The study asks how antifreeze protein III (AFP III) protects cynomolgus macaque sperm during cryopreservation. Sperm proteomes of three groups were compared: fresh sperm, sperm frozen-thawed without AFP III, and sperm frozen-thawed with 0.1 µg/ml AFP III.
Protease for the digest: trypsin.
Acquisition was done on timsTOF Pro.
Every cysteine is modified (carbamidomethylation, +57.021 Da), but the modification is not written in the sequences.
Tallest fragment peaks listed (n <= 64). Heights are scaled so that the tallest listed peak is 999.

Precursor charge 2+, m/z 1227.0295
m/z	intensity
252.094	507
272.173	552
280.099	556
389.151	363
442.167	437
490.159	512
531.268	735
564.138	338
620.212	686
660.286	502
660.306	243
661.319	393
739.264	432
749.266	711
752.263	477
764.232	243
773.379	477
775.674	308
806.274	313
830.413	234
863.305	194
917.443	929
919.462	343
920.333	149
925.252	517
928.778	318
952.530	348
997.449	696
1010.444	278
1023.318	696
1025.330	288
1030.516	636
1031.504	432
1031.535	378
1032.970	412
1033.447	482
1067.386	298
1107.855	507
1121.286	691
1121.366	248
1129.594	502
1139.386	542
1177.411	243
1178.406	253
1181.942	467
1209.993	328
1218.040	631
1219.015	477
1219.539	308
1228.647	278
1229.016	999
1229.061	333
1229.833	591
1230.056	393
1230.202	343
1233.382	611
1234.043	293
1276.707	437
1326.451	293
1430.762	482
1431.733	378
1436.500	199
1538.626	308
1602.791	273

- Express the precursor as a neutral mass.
  2452.044 Da = 2 × (m/z − 1.00728).

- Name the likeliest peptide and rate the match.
  CVEACECNPGFVLSGLECVPR (high)

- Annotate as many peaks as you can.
  272.17 (y_2), 531.27 (y_4), 660.31 (y_5), 773.38 (y_6), 830.41 (y_7), 917.44 (y_8), 1030.52 (y_9), 1129.59 (y_10), 1430.76 (y_13), 997.45 (y_17^2), 1032.97 (y_18^2), 389.15 (b_3), 620.21 (b_5), 749.27 (b_6), 1023.32 (b_8), 1177.41 (b_10), 442.17 (b_4-H2O), 1218.04 (p-H2O^2), 490.16 (internal EACE), 1178.41 (b_10 iso1)

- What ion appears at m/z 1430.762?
  m/z 1430.762 corresponds to y_13, i.e. the last 13 residues (PGFVLSGLECVPR), charge 1+.